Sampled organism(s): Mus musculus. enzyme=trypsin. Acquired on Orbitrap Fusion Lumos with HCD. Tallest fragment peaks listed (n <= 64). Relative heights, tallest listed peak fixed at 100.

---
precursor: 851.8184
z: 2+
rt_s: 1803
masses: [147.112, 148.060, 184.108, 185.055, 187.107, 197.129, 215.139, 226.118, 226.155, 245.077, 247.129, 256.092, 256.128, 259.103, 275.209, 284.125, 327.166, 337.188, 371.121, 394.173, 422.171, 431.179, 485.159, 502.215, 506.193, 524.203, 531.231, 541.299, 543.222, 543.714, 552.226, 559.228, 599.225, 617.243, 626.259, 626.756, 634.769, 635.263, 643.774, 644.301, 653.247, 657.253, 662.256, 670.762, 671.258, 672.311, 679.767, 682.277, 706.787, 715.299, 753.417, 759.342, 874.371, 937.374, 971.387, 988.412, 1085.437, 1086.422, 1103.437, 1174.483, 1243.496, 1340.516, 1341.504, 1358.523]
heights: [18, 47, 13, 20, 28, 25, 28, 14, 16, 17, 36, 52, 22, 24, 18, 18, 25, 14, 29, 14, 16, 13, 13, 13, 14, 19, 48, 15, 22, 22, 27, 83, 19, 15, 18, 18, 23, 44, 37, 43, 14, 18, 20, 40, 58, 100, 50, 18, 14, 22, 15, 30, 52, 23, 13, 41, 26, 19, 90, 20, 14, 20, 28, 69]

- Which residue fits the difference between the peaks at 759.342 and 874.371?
  The residue matching the gap of 115.029 is aspartate (D), residue mass 115.027.

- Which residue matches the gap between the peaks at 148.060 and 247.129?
  The residue matching the gap of 99.069 is valine (V), residue mass 99.068.

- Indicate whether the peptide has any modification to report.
  Yes. The peptide carries the following: phosphorylation on S12.

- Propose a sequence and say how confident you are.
  GSNYHLSDNDAS(ph)DVE
Confidence: confident, 99%
Close rivals: none in contention

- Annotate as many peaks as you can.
  148.060  y1
247.129  y2
259.103  b3
394.173  a4
422.171  b4
431.179  y4-H3PO4
502.215  y5-H3PO4
531.231  a5
543.222  b10-H2O 2+
543.714  b10-NH3 2+
552.226  b10 2+
559.228  b5
617.243  y6-H3PO4
672.311  b6
679.767  b13-H3PO4 2+
759.342  b7
874.371  b8
971.387  b9-NH3
988.412  b9
1085.437  b10-H2O
1086.422  b10-NH3
1103.437  b10
1174.483  b11
1243.496  b12-H3PO4
1358.523  b13-H3PO4

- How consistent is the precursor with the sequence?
  A theoretical m/z of 851.8151 puts the error at +3.9 ppm.